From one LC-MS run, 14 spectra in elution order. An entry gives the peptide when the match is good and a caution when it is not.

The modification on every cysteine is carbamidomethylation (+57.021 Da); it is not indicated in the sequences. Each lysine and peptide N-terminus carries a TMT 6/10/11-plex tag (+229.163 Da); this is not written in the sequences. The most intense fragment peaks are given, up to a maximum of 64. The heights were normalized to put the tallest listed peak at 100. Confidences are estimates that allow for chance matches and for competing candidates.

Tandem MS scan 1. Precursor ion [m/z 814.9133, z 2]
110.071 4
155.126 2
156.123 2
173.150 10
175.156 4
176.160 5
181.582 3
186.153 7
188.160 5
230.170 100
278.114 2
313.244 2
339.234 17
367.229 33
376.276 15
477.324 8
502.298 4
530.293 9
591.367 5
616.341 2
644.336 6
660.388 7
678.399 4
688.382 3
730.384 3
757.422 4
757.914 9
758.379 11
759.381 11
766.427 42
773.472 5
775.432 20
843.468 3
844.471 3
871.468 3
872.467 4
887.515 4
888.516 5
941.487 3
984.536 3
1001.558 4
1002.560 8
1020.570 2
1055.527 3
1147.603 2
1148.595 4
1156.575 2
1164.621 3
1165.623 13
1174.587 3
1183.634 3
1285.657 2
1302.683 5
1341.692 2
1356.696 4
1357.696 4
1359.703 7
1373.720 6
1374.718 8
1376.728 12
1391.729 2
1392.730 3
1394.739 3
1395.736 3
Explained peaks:
376.276,y1+
477.324,y2+
591.367,y3+
367.229,b1+
530.293,b2+
644.336,b3+
758.379,b4+
871.468,b5+
660.388,y4-H3PO4+
773.472,y5-H3PO4+
887.515,y6-H3PO4+
1001.558,y7-H3PO4+
1164.621,y8-H3PO4+
339.234,a1+
502.298,a2+
616.341,a3+
730.384,a4+
843.468,a5+
110.071,imm H
230.170,whole tag
Putative peptide: HYNNIS[+79.9663]NTK (99%)
Elemental formula: C62[13C]8H112N17[15N]2O23P
Intensity explained: 49%
Protein match: Pv-fam-g protein (PF3D7_1455300, Q8IKS5)
Position in protein: 525-533

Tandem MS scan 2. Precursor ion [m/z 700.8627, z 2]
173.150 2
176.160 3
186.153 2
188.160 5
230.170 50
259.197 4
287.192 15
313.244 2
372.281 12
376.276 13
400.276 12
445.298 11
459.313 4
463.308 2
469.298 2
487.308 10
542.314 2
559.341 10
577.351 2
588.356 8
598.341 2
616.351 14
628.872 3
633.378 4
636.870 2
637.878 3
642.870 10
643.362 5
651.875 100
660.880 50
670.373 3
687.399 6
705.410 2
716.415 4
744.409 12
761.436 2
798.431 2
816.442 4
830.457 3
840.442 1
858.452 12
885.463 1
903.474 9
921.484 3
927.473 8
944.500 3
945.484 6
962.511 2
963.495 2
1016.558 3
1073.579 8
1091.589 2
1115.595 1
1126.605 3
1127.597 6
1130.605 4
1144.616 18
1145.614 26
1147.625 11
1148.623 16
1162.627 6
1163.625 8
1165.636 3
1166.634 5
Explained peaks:
376.276,y1+
287.192,b1+
400.276,b2+
487.308,b3+
616.351,b4+
744.409,b5+
858.452,b6+
445.298,y2-H3PO4+
559.341,y3-H3PO4+
687.399,y4-H3PO4+
816.442,y5-H3PO4+
903.474,y6-H3PO4+
1016.558,y7-H3PO4+
469.298,b3-H2O+
598.341,b4-H2O+
840.442,b6-H2O+
927.473,b7-H3PO4+
259.197,a1+
372.281,a2+
459.313,a3+
588.356,a4+
716.415,a5+
830.457,a6+
651.875,prec-H3PO4++
230.170,whole tag
Putative peptide: GLSEQNS[+79.9663]K (99%)
Elemental formula: C50[13C]8H100N13[15N]2O22P
Intensity explained: 58%
Protein match: Uncharacterized protein (PF3D7_0903600.1, A0A143ZVB6)
Position in protein: 172-179

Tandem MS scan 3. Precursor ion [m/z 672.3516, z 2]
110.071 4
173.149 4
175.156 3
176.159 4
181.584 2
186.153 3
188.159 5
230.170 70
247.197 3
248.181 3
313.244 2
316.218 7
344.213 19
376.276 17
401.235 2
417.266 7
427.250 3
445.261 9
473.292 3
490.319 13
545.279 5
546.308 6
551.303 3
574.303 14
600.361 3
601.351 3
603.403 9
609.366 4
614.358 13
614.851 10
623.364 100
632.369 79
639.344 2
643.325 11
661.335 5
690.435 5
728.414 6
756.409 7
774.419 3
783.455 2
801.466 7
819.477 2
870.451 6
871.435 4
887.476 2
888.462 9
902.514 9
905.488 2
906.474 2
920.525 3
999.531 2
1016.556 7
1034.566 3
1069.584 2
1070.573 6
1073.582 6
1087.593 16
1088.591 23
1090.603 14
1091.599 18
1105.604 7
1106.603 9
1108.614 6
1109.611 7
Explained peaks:
376.276,y1+
490.319,y2+
603.403,y3+
344.213,b1+
445.261,b2+
574.303,b3+
473.292,y2-NH3+
801.466,y5-H3PO4+
401.235,y5-H3PO4++
902.514,y6-H3PO4+
427.250,b2-H2O+
643.325,b4-H3PO4+
756.409,b5-H3PO4+
870.451,b6-H3PO4+
316.218,a1+
417.266,a2+
546.308,a3+
623.364,prec-H3PO4++
230.170,whole tag
Putative peptide: NTES[+79.9663]LNK (95%)
Elemental formula: C48[13C]8H97N12[15N]2O21P
Intensity explained: 49%
Protein match: MORN repeat protein, putative (PF3D7_0511300, Q8I3Z3)
Position in protein: 61-67

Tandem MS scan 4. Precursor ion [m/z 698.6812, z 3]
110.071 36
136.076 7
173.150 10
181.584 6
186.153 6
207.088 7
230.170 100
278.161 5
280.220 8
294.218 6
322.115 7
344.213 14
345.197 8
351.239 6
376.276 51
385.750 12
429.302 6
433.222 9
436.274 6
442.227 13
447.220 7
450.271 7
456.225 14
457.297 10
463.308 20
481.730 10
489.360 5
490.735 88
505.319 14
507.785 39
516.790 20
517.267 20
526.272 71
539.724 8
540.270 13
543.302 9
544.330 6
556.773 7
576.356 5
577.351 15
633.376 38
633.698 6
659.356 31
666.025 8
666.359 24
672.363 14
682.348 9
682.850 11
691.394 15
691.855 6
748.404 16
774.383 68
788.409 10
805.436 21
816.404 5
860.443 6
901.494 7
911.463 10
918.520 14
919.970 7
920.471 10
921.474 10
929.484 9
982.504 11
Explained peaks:
376.276,y1+
505.319,y2+
576.356,y3+
633.376,y4+
748.404,y5+
911.463,y6+
982.504,y7+
294.218,b1++
351.239,b2++
556.773,b5++
385.750,b3-H3PO4++
450.271,b4-H3PO4++
507.785,b5-H3PO4++
543.302,b6-H3PO4++
682.348,b8-H3PO4++
666.025,prec-H3PO4+++
136.076,imm Y
230.170,whole tag
682.850,b8-H3PO4++ iso1
Putative peptide: KNS[+79.9663]EDAYDGAEK (99%)
Elemental formula: C78[13C]12H144N18[15N]3O33P
Intensity explained: 34%
Protein match: Epoxide hydrolase 1 (PF3D7_0301300, Q9Y013)
Position in protein: 95-106

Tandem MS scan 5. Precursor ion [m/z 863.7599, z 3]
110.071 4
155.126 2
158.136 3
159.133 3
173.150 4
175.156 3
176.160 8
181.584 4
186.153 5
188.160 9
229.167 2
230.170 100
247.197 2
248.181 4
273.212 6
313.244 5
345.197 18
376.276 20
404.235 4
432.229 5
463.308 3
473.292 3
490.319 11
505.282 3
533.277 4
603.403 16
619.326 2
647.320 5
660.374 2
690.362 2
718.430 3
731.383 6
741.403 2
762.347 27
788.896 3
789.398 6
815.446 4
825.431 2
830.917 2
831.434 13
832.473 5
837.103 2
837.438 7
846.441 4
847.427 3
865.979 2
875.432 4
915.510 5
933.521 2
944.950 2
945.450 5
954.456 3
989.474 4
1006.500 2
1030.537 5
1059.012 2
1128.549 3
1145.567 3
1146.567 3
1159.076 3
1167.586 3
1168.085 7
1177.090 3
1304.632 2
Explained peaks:
376.276,y1+
490.319,y2+
603.403,y3+
718.430,y4+
832.473,y5+
345.197,b1+
432.229,b2+
533.277,b3+
647.320,b4+
762.347,b5+
875.432,b6+
989.474,b7+
731.383,b9++
788.896,b10++
473.292,y2-NH3+
815.446,y5-NH3+
915.510,y6-H3PO4+
1030.537,y7-H3PO4+
1145.567,y8-H3PO4+
944.950,b13-H3PO4++
404.235,a2+
505.282,a3+
619.326,a4+
230.170,whole tag
789.398,b10++ iso1
945.450,b13-H3PO4++ iso1
1146.567,y8-H3PO4+ iso1
Putative peptide: DSTNDLNKDDT[+79.9663]NDLNK (99%)
Elemental formula: C95[13C]12H177N25[15N]3O43P
Intensity explained: 66%
Protein match: Uncharacterized protein (PF3D7_0313000, O77363)
Position in protein: 47-62

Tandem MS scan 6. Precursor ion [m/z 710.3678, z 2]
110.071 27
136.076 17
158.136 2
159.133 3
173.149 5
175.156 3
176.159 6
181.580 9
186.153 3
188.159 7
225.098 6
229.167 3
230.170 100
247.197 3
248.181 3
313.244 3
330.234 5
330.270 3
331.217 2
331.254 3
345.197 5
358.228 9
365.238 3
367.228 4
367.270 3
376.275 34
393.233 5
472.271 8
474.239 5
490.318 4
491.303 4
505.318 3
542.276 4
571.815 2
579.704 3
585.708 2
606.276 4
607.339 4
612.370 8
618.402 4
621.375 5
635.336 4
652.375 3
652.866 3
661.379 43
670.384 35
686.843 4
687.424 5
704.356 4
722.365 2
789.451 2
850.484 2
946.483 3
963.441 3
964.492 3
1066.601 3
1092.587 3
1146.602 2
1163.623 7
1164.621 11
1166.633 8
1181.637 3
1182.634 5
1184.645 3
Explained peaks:
376.275,y1+
505.318,y2+
618.402,y3+
358.228,b1+
472.271,b2+
635.336,b3+
687.424,y4-H3PO4+
850.484,y5-H3PO4+
704.356,b4-H3PO4+
946.483,b6-H3PO4+
330.234,a1+
607.339,a3+
661.379,prec-H3PO4++
136.076,imm Y
230.170,whole tag
Putative peptide: QNYS[+79.9663]LEK (98%)
Elemental formula: C54[13C]8H101N12[15N]2O21P
Intensity explained: 49%
Protein match: histone acetyltransferase (PF3D7_0823300, Q8IB67)
Position in protein: 781-787

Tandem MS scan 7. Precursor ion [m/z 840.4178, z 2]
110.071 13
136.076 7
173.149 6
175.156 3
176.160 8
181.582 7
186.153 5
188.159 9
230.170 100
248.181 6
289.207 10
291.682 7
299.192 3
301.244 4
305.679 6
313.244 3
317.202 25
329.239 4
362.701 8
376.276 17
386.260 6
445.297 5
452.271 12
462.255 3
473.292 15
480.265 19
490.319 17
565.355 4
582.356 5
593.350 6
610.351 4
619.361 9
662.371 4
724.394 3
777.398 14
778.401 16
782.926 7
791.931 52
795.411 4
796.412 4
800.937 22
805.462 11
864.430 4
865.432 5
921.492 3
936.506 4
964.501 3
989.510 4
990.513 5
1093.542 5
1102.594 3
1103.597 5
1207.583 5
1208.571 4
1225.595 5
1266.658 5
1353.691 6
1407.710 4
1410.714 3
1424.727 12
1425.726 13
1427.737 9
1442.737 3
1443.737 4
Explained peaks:
376.276,y1+
490.319,y2+
619.361,y3+
805.462,y5+
317.202,b1+
480.265,b2+
593.350,b3+
473.292,y2-NH3+
989.510,y7-H3PO4+
1102.594,y8-H3PO4+
462.255,b2-H2O+
662.371,b4-H3PO4+
777.398,b5-H3PO4+
864.430,b6-H3PO4+
289.207,a1+
452.271,a2+
565.355,a3+
136.076,imm Y
230.170,whole tag
Putative peptide: SYIS[+79.9663]DSVENK (95%); else SYISDS[+79.9663]VENK (5%)
Elemental formula: C64[13C]8H117N14[15N]2O27P
Intensity explained: 47%
Protein match: Btz domain-containing protein (PF3D7_1415400, Q8ILU2)
Position in protein: 24-33

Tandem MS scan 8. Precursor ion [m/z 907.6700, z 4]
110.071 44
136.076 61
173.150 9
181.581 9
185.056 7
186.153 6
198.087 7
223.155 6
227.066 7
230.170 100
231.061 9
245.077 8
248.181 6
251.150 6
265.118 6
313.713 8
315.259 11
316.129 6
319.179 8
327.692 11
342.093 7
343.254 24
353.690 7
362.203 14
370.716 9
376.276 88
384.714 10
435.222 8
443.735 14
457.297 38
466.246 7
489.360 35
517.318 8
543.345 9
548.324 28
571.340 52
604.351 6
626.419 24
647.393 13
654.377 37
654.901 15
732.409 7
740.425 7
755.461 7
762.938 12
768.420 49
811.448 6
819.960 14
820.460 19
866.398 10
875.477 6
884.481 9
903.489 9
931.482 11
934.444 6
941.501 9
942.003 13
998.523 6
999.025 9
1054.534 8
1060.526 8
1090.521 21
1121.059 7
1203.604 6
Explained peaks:
376.276,y1+
489.360,y2+
626.419,y3+
313.713,y3++
755.461,y4+
654.901,y9++
762.938,y11++
819.960,y12++
884.481,y13++
941.501,y14++
998.523,y15++
343.254,b1+
457.297,b2+
571.340,b3+
866.398,b5+
811.448,y12-NH3++
875.477,y13-H2O++
1054.534,y16-NH3++
654.377,b4-H3PO4+
768.420,b5-H3PO4+
931.482,b6-H3PO4+
1060.526,b7-H3PO4+
315.259,a1+
543.345,a3+
223.155,internal HI-CO
227.066,internal ED-H2O
231.061,internal DD
245.077,internal ED
251.150,internal HI
110.071,imm H
136.076,imm Y
230.170,whole tag
820.460,y12++ iso1
942.003,y14++ iso1
999.025,y15++ iso1
Putative peptide: LNNT[+79.9663]NYEDDDENNENSEGIRNLEHIK (99%)
Elemental formula: C141[13C]8H234N41[15N]2O60P
Intensity explained: 74%
Protein match: DNA helicase (PF3D7_1317100, Q8IEE5)
Position in protein: 187-212

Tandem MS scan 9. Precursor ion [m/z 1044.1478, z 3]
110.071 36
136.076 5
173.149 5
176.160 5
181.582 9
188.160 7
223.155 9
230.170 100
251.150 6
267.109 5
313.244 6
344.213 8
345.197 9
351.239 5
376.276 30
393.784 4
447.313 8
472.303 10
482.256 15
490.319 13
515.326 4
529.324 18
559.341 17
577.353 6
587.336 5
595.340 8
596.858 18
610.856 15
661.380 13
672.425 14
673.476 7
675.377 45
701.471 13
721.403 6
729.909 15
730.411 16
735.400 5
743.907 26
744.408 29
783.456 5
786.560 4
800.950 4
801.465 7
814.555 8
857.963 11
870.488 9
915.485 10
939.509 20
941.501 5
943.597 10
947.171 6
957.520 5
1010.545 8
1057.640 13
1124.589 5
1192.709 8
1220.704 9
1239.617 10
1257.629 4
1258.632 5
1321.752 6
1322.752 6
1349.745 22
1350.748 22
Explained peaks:
376.276,y1+
447.313,y2+
345.197,b1+
482.256,b2+
595.340,b3+
110.071,imm H
230.170,whole tag
Putative peptide: DHISNFNLDEVESSAQDET[+79.9663]NEAK (20%); else DHIS[+79.9663]NFNLDEVESSAQDETNEAK (15%); else DHISNFNLDEVES[+79.9663]SAQDETNEAK (10%); else DHISNFNLDEVESS[+79.9663]AQDETNEAK (10%); else anything else (45%)

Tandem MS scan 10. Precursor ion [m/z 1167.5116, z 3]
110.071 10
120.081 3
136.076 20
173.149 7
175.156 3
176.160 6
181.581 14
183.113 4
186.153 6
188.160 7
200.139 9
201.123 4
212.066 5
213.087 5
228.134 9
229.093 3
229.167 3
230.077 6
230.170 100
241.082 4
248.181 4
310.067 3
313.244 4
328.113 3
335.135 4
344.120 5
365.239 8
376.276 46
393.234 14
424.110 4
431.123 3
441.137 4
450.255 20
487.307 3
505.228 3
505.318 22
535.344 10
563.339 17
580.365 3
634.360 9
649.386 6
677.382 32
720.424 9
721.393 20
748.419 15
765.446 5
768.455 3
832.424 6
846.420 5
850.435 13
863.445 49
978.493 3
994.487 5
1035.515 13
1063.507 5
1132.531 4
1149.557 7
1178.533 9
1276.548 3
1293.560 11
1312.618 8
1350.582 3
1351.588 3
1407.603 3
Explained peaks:
376.276,y1+
505.318,y2+
634.360,y3+
721.393,y4+
850.435,y5+
978.493,y6+
1035.515,y7+
1149.557,y8+
1312.618,y9+
393.234,b1+
450.255,b2+
563.339,b3+
677.382,b4+
748.419,b5+
863.445,b6+
994.487,b7+
487.307,y2-H2O+
832.424,y5-H2O+
1132.531,y8-NH3+
846.420,b6-NH3+
1063.507,b8-H3PO4+
1178.533,b9-H3PO4+
1293.560,b10-H3PO4+
1350.582,b11-H3PO4+
1407.603,b12-H3PO4+
365.239,a1+
535.344,a3+
649.386,a4+
720.424,a5+
200.139,internal LN-CO
228.134,internal LN
229.093,internal NN
230.077,internal ND
335.135,internal YNG
344.120,internal NND
136.076,imm Y
230.170,whole tag
1351.588,b11-H3PO4+ iso1
Putative peptide: YGLNADMS[+79.9663]DDGGNNDINIYNGQESEEK (99%)
Elemental formula: C136[13C]8H221N36[15N]2O59PS
Intensity explained: 81%
Protein match: Small ribosomal subunit assembling AARP2 protein (PF3D7_0106700, Q8I275)
Position in protein: 625-651

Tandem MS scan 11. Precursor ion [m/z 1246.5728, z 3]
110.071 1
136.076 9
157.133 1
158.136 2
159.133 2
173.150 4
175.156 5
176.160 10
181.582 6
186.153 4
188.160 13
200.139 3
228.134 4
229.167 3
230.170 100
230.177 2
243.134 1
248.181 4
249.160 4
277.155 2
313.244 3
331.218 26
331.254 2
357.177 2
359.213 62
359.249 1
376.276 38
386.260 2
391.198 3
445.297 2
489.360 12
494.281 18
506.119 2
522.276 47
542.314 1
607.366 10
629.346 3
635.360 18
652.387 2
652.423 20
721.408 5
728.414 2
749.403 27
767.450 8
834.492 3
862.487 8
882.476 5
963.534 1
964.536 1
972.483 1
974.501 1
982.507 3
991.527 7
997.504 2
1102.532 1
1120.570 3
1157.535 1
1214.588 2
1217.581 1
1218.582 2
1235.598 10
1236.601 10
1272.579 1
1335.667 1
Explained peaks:
376.276,y1+
489.360,y2+
652.423,y3+
767.450,y4+
882.476,y5+
997.504,y6+
1157.535,y7+
359.213,b1+
522.276,b2+
635.360,b3+
749.403,b4+
862.487,b5+
991.527,b6+
1120.570,b7+
1235.598,b8+
359.249,y1-NH3+
974.501,b6-NH3+
1217.581,b8-H2O+
1218.582,b8-NH3+
982.507,b13-NH3++
331.218,a1+
494.281,a2+
607.366,a3+
721.408,a4+
834.492,a5+
963.534,a6+
200.139,internal IN-CO
228.134,internal IN
243.134,internal LE
249.160,internal YI-CO
277.155,internal YI
357.177,internal NLE
391.198,internal YIN
445.297,internal SK
506.119,internal CDDD
136.076,imm Y
230.170,whole tag
964.536,a6+ iso1
1236.601,b8+ iso1
Putative peptide: EYINLEEDVSKSDEY[+79.9663]NNCDDDYIK (45%); else EYINLEEDVS[+79.9663]KSDEYNNCDDDYIK (30%); else EYINLEEDVSKS[+79.9663]DEYNNCDDDYIK (25%)
Protein match: Pantothenate kinase 2, putative (PF3D7_1437400, Q8IL92)
Position in protein: 76-99

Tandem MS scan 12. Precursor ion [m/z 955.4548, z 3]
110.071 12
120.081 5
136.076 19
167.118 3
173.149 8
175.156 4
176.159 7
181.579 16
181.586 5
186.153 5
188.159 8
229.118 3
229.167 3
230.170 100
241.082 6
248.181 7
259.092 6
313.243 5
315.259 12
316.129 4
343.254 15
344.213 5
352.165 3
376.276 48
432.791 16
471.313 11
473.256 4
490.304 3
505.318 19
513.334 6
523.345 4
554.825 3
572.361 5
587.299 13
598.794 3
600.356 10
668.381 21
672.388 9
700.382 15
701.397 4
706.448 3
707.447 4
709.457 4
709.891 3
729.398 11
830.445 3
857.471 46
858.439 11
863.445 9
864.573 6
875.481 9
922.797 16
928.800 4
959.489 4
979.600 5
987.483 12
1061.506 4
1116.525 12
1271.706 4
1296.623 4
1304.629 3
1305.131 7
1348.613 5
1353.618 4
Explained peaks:
376.276,y1+
864.573,y3+
432.791,y3++
979.600,y4+
490.304,y4++
554.825,y5++
1271.706,y6+
709.891,y7++
343.254,b1+
471.313,b2+
600.356,b3+
729.398,b4+
858.439,b5+
987.483,b6+
1116.525,b7+
1348.613,b9-H3PO4+
315.259,a1+
572.361,a3+
830.445,a5+
959.489,a6+
922.797,prec-H3PO4+++
120.081,imm F
136.076,imm Y
230.170,whole tag
Putative peptide: LQEEEEEYS[+79.9663]FYEDMKK (90%); else LQEEEEEY[+79.9663]SFYEDMKK (10%)
Elemental formula: C116[13C]12H194N22[15N]3O44PS
Intensity explained: 53%
Protein match: TFIIS central domain-containing protein, putative (PF3D7_1127800, Q8II85)
Position in protein: 961-976

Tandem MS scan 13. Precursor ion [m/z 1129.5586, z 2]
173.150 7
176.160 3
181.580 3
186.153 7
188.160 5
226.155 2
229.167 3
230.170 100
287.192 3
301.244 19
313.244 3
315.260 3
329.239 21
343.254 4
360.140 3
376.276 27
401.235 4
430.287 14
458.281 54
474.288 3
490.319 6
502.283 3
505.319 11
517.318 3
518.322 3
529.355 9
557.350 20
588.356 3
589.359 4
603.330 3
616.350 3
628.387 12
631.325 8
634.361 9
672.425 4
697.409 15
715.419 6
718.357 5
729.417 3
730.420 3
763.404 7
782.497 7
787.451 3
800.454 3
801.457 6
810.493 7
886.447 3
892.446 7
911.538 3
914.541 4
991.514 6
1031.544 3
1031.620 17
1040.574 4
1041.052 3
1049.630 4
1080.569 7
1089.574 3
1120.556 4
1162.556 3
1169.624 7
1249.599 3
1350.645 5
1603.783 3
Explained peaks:
376.276,y1+
505.319,y2+
634.361,y3+
763.404,y4+
892.446,y5+
991.514,y6+
1120.556,y7+
1249.599,y8+
1350.645,y9+
329.239,b1+
458.281,b2+
557.350,b3+
628.387,b4+
616.350,y3-H2O+
1603.783,y12-H3PO4+
697.409,b5-H3PO4+
810.493,b6-H3PO4+
911.538,b7-H3PO4+
1040.574,b8-H3PO4+
1169.624,b9-H3PO4+
301.244,a1+
430.287,a2+
529.355,a3+
1080.569,prec-H3PO4++
360.140,internal TEE
230.170,whole tag
Putative peptide: VEVAS[+79.9663]ITEEVEEEEK (85%); else VEVASIT[+79.9663]EEVEEEEK (15%)
Elemental formula: C88[13C]8H159N18[15N]2O39P
Intensity explained: 70%
Protein match: Antigen 332, DBL-like protein (PF3D7_1149000, Q8IHN4)
Position in protein: 1445-1459

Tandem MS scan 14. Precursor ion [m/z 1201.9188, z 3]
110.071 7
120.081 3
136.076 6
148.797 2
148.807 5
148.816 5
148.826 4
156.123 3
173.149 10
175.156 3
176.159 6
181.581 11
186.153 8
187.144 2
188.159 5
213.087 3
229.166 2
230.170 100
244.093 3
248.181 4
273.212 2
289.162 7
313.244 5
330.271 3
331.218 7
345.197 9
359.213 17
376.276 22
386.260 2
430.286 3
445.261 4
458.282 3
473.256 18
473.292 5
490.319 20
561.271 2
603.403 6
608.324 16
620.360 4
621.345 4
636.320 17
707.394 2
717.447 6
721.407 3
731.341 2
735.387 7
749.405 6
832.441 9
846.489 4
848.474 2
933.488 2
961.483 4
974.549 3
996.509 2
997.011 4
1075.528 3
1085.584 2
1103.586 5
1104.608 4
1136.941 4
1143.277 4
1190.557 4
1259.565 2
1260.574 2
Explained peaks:
376.276,y1+
490.319,y2+
603.403,y3+
717.447,y4+
846.489,y5+
974.549,y6+
1103.586,y7+
359.213,b1+
473.256,b2+
636.320,b3+
749.405,b4+
473.292,y2-NH3+
1085.584,y7-H2O+
832.441,b5-H3PO4+
961.483,b6-H3PO4+
1075.528,b7-H3PO4+
1190.557,b8-H3PO4+
331.218,a1+
445.261,a2+
608.324,a3+
721.407,a4+
244.093,internal EN
620.360,internal FKD
120.081,imm F
136.076,imm Y
230.170,whole tag
Putative peptide: ENYIT[+79.9663]ENDSIFKDT[+79.9663]IVEQENINK (50%); else ENYIT[+79.9663]ENDS[+79.9663]IFKDTIVEQENINK (50%)
Protein match: Uncharacterized protein (PF3D7_1224700, Q8I5H0)
Position in protein: 1286-1308

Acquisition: Sample source (organism): Plasmodium falciparum 3D7. The study examines the role of the calcium-dependent phosphatase PP7 in asexual blood-stage Plasmodium falciparum using a rapamycin-inducible DiCre gene disruption line. Schizonts from vehicle (DMSO) and rapamycin-treated PP7-HA:loxP parasites (five replicates each) were pooled into one TMT10plex set for phosphoproteomics, so each run mixes both conditions. The proteins were cleaved with trypsin. Acquired on Orbitrap Eclipse with HCD.